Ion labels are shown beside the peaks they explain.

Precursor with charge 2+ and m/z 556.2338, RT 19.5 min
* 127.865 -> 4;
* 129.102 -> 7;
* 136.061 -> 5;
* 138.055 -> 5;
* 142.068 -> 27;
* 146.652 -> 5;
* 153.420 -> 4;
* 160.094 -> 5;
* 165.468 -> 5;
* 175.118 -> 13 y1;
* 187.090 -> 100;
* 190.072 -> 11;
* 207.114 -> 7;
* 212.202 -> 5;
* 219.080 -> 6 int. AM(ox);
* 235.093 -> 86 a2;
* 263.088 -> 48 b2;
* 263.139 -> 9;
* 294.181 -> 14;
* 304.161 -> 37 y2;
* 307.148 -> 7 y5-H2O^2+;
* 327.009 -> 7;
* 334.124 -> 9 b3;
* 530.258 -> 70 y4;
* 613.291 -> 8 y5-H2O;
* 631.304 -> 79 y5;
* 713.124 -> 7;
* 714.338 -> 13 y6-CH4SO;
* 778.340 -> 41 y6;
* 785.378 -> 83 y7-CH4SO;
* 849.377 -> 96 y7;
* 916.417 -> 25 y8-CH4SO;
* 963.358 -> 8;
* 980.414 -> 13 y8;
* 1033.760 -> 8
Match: MMAM(ox)TPEER, 0.99
Elemental formula: C43H74N12O16S3
Theoretical neutral mass: 1110.4508 Da
Share of listed intensity explained: 72%
Backbone bonds with an ion: 7 of 8
Source protein: LTXXQ motif family protein (THSYN_02315, A0A2K8U2U6)
Protein's organism: Candidatus Thiodictyon
Measured neutral mass: 1110.453 Da
Order taken from the database: P6-E7

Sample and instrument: Sample: Candidatus Thiodictyon syntrophicum str. Cad16. Proteolysis was carried out with trypsin. Run on Q Exactive, fragmented with HCD.